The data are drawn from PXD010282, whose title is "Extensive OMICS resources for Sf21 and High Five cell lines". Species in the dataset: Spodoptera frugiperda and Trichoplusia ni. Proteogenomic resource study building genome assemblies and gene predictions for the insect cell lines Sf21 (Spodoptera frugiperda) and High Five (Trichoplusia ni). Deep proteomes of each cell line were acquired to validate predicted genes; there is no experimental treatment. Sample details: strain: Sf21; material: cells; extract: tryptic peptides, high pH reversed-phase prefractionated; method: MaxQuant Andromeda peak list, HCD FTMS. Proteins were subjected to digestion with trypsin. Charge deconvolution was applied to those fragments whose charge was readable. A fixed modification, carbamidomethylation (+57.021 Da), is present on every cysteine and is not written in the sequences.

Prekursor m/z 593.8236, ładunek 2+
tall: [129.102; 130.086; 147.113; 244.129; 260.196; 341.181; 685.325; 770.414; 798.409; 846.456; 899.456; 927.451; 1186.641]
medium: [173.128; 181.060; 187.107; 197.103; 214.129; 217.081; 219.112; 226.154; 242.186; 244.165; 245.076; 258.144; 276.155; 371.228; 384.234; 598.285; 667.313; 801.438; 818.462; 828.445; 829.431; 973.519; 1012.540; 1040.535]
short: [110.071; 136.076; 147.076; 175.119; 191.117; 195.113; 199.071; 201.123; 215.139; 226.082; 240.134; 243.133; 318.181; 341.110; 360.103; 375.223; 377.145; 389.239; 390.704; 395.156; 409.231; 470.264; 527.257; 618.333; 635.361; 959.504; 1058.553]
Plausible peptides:
1) GRPSEASIELK: secure
Modified residues: none; Molecular formula: C50H87N15O18; Monoisotopic mass: 1185.6354 Da; Precursor error: -2.3 ppm; Share of listed intensity explained: 68%; Bonds covered: 6 of 10; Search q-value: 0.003; Observed mass: 1185.633 Da
Fragment annotation:
147.113,y(1)
260.196,y(2)
389.239,y(3)
973.519,y(9)
214.129,b(2)
527.257,b(5)
685.325,b(7)
798.409,b(8)
927.451,b(9)
1040.535,b(10)
129.102,y(1)-H2O
130.086,y(1)-NH3
242.186,y(2)-H2O
371.228,y(3)-H2O
197.103,b(2)-NH3
667.313,b(7)-H2O
390.704,b(8)-H2O²⁺
770.414,a(8)
899.456,a(9)
1012.540,a(10)
1186.641,precursor
173.128,int(SI-CO)
199.071,int(SE-H2O)
201.123,int(SI)
215.139,int(IE-CO)
217.081,int(SE)
243.133,int(IE)